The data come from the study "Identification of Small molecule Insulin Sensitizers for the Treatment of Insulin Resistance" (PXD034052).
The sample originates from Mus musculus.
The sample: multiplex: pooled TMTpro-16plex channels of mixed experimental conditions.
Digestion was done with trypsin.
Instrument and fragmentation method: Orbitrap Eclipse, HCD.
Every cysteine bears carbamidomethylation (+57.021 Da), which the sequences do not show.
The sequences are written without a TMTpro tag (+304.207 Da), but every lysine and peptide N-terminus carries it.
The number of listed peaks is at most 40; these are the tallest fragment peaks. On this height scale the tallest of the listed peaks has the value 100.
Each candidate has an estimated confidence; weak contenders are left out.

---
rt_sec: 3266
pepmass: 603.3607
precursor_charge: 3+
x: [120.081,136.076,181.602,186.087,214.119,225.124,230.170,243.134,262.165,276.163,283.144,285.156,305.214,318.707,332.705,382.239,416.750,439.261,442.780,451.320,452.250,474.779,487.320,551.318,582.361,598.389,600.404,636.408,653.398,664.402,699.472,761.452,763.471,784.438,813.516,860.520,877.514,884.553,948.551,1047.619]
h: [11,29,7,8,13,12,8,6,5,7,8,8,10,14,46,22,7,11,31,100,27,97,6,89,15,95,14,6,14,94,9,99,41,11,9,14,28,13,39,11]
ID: M(ox)VLVNAVYFK
Confidence: 0.99
Mods: oxidation on M1 | Elemental formula: C73[13C]14H140N14[15N]4O20S | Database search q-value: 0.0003 | Precursor neutral mass: 1807.060 Da
Ion assignments: imm. F 120.081; imm. Y 136.076; internal NA 186.087; internal VN 214.119; internal VNA 285.156; whole tag 305.214; y1 451.320; b1 452.250; b2-CH4SO 487.320; b2 551.318; y2 598.389; b3-CH4SO 600.404; a3 636.408; b3 664.402; b4-CH4SO 699.472; y3 761.452; b4 763.471; b5-CH4SO 813.516; y4 860.520; b5 877.514; b6-CH4SO 884.553; b6 948.551; b7 1047.619